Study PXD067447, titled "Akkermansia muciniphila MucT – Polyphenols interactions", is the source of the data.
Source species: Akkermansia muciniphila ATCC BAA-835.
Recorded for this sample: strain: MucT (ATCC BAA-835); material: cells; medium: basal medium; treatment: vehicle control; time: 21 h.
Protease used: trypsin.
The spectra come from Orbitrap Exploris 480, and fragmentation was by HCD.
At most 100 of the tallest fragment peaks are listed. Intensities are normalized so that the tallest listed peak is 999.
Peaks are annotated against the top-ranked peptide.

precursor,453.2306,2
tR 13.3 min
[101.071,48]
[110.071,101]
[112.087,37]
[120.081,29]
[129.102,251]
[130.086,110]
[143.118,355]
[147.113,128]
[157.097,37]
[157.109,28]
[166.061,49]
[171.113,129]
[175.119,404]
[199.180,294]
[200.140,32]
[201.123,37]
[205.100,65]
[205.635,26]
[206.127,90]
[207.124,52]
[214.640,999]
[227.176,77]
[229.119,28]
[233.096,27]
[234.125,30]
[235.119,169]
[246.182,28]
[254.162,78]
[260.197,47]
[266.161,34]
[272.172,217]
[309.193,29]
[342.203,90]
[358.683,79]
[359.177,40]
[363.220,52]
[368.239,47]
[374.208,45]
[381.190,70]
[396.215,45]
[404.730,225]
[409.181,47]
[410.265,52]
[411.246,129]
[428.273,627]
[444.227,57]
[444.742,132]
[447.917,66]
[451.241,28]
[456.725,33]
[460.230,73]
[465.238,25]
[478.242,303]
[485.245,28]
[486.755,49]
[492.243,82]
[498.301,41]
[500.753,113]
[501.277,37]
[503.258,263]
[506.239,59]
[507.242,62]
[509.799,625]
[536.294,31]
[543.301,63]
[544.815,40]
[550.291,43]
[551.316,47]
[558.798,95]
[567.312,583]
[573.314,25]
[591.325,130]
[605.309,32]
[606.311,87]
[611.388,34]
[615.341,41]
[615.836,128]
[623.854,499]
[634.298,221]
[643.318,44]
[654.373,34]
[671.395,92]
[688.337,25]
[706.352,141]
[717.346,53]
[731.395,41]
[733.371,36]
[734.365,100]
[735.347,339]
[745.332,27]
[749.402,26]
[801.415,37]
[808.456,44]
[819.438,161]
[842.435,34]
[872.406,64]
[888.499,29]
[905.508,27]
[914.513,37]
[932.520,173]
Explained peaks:
  101.071 immonium Q
  112.087 immonium R-17
  143.118 a2
  157.109 y1-18
  171.113 b2
  175.119 y1
  444.227 parent-18^2
  485.245 y4-18
  503.258 y4
  634.298 y5
  735.347 y6
Matches:
1) GLTMEQAR, probability 99%
Error: +3.3 ppm
Intensity explained: 17%
Backbone bonds with an ion: 4 of 7
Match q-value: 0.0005
Species: Akkermansia muciniphila
Further peaks fit a co-eluting peptide: ILDLPHKDPRR, 3+, precursor 453.93. Ions: b2 227.176, b3 342.203, y3 428.273, y4 543.301, y5 671.395, y6 808.456, y7 905.508, b8 932.520